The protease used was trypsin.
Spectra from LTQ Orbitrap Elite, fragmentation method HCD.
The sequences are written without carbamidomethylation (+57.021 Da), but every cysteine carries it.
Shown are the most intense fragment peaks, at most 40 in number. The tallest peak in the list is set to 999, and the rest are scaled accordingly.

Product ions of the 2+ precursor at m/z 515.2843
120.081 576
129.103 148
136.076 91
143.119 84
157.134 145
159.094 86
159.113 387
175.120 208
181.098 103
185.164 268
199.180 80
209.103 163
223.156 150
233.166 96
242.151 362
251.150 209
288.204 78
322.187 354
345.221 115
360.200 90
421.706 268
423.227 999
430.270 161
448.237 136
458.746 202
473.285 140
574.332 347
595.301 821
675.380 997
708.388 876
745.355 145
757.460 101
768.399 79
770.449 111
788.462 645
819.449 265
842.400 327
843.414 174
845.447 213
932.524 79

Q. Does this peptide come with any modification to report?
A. None.

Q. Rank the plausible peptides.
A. LAHLFCIR (almost certain)

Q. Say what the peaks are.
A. 120.081 immonium F, 157.134 a2, 175.120 y1, 209.103 internal-AH, 223.156 internal-HL-CO, 251.150 internal-HL, 288.204 y2, 322.187 b3, 423.227 y6++, 448.237 y3, 458.746 y7++, 595.301 y4, 708.388 y5, 845.447 y6

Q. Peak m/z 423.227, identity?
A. The ion y6++ gives the peak at m/z 423.227; it corresponds to the last 6 residues (HLFCIR), charge 2+.

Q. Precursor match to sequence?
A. The calculated m/z comes out at 515.2868, for an error of -4.8 ppm.